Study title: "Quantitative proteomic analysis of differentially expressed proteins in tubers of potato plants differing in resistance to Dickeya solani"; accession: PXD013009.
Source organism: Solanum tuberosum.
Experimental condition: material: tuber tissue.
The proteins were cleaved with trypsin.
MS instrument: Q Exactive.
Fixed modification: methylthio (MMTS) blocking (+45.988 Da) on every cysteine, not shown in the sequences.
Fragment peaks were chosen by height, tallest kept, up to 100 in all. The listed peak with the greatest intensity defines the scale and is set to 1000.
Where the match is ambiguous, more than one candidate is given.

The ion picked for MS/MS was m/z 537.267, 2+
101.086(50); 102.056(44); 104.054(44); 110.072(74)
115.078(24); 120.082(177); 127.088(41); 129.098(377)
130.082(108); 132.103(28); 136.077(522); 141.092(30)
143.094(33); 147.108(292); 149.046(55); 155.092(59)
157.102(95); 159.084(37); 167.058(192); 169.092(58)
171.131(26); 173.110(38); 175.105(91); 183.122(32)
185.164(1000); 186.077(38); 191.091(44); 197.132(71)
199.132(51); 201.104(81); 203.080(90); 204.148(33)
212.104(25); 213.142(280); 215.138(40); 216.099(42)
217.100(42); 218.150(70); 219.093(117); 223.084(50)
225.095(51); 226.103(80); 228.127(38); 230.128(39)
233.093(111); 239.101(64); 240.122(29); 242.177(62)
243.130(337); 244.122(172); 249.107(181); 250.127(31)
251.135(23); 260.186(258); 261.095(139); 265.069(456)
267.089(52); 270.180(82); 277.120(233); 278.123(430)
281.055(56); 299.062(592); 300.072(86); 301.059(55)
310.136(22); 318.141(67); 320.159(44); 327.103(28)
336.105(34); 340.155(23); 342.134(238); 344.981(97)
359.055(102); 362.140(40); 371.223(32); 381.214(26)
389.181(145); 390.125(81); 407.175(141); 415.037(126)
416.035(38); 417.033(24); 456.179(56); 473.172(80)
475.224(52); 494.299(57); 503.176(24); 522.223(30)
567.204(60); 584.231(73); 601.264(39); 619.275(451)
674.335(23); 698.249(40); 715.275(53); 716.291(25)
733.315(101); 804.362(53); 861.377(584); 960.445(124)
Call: IVGANPDEMK
Conf.: high, 99%
PTMs: none
Chemical formula: C45H76N12O16S
Calculated mass: 1072.5223 Da
Bonds covered: 6 of 9
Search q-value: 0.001
Observed mass: 1072.519 Da
Order not fixed by the main ion series: D7-K10
Fragment assignments: 185.164 a2 | 861.377 y8 | 619.275 y5 | 389.181 y3-H2O | 960.445 y9 | 733.315 y6 | 270.180 b3 | 473.172 PDEM internal | 804.362 y7 | 104.054 M immonium | 102.056 E immonium | 601.264 y5-H2O | 522.223 y4 | 716.291 y6-NH3 | 310.136 y5^2+